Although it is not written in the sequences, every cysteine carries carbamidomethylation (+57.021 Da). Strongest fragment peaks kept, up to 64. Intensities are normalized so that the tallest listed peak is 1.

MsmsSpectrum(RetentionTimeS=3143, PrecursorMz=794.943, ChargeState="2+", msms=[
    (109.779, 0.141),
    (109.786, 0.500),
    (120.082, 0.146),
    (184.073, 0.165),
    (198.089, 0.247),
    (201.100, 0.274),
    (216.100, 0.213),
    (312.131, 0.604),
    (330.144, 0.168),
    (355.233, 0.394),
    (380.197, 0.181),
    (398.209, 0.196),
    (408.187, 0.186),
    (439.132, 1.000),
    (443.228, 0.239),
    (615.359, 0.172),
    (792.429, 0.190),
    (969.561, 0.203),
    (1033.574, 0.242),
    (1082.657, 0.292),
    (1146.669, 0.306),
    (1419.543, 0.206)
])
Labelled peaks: 312.131 b4-H2O, 1146.669 y10, 1082.657 y10-CH4SO, 1033.574 y9, 443.228 b5, 792.429 y7, 330.144 b4, 184.073 b3-H2O
Best match: GGSQILLQLLM(+15.99)NASK - 90%
Modifications: oxidation on M11
Explained intensity: 35%
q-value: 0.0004
Organism: Homo sapiens
Residues whose order the peaks leave open: G1-Q4, L7-Q8, L9-K15

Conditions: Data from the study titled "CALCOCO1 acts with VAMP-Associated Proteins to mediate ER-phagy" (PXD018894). In terms of species, the sample is from Homo sapiens. Proteolysis: trypsin. Instrument used: Q Exactive. Fragmentation used: HCD.